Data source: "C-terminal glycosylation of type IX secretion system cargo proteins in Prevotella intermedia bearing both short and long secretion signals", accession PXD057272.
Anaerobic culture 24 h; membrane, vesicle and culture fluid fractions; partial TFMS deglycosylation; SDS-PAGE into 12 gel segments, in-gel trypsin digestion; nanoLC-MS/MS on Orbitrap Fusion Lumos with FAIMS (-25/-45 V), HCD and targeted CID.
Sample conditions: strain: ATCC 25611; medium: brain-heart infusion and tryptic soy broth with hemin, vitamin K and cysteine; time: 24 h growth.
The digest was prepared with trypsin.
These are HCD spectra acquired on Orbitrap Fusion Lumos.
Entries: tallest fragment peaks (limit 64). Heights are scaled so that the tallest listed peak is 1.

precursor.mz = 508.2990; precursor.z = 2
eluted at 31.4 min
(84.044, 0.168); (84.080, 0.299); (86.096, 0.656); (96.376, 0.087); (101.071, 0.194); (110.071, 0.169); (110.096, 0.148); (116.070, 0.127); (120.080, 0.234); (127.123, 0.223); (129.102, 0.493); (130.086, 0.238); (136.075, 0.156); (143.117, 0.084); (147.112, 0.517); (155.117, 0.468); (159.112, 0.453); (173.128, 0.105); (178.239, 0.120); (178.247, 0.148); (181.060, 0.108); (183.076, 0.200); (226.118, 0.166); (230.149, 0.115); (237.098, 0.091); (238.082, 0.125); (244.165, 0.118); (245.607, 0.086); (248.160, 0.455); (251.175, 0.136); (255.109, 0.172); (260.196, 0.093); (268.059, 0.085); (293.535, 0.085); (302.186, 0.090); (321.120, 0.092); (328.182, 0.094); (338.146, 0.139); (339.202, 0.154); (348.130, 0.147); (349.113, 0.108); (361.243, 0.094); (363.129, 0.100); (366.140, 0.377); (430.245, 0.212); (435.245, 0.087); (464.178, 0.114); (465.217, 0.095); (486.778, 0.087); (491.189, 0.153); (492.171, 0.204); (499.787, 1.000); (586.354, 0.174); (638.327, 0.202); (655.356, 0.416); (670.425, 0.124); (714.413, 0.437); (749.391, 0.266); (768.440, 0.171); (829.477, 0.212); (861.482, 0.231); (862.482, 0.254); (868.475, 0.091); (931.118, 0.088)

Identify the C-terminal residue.
K, lysine.

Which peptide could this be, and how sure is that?
[+26.0157]-KFGAPQITK
Estimated confidence: 90%

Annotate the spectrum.
| m/z | ion |
|---|---|
| 84.044 | immonium Q-17 |
| 84.080 | immonium K-17 |
| 86.096 | immonium L/I |
| 101.071 | immonium Q |
| 120.080 | immonium F |
| 127.123 | a1 |
| 129.102 | y1-18 |
| 130.086 | y1-17 |
| 147.112 | y1 |
| 155.117 | b1 |
| 226.118 | internal PQ |
| 230.149 | y2-18 |
| 248.160 | y2 |
| 302.186 | b2 |
| 328.182 | b6^2+ |
| 339.202 | internal PQI |
| 361.243 | y3 |
| 430.245 | b4 |
| 435.245 | b8^2+ |
| 499.787 | precursor-17^2+ |
| 586.354 | y5 |
| 638.327 | b6-17 |
| 655.356 | b6 |
| 714.413 | y7 |
| 768.440 | b7 |
| 861.482 | y8 |
| 862.482 | y8 M+1 |

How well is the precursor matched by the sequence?
Calc. m/z 508.3004, error -2.7 ppm.

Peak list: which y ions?
y1, y2, y3, y5, y7 and y8.

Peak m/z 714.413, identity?
Identity of m/z 714.413: y7 - the last 7 residues (GAPQITK), charge 1+.

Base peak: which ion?
Ion: precursor-17^2+. m/z: 499.787. Corresponds to the whole peptide after loss of ammonia.